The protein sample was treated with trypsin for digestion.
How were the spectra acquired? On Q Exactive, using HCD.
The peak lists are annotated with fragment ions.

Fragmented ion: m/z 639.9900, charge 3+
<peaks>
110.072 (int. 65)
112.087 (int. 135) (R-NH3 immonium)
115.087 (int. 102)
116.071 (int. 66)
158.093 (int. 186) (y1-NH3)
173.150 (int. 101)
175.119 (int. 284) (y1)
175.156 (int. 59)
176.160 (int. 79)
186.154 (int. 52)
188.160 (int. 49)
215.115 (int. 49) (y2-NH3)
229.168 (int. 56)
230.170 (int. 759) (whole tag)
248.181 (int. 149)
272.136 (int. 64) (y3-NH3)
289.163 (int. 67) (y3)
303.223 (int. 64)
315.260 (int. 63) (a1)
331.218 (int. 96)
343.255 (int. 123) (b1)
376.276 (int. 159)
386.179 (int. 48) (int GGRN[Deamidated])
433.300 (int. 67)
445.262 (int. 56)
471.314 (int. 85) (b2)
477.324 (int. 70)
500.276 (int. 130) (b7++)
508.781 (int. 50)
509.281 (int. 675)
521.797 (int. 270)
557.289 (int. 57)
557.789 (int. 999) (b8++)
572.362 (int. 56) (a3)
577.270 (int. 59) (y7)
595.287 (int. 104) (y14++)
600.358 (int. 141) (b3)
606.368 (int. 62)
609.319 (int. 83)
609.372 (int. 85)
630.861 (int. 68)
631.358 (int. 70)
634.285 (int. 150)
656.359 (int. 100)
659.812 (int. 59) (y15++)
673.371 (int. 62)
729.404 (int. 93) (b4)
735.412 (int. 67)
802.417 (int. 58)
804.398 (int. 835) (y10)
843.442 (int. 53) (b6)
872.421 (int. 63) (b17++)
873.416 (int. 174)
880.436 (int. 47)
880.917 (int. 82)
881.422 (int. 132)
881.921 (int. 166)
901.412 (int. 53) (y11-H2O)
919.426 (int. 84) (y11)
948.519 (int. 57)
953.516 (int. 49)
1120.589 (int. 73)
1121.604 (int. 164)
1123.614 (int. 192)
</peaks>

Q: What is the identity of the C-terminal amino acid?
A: It is arginine (R).

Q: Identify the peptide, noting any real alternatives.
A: [TMT6plex]-LQEEGGRN[Deamidated]GLGGGSSGGR, 99%

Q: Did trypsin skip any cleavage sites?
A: The chain stayed uncut after R7, which makes 1.

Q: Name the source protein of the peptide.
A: EMILIN-1 (LOC100707680, I3J5A2), residues 203 to 220.

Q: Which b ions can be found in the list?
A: b1, b2, b3, b4, b6, b7, b8 and b17.

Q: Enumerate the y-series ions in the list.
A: y1, y3, y7, y10, y11, y14 and y15.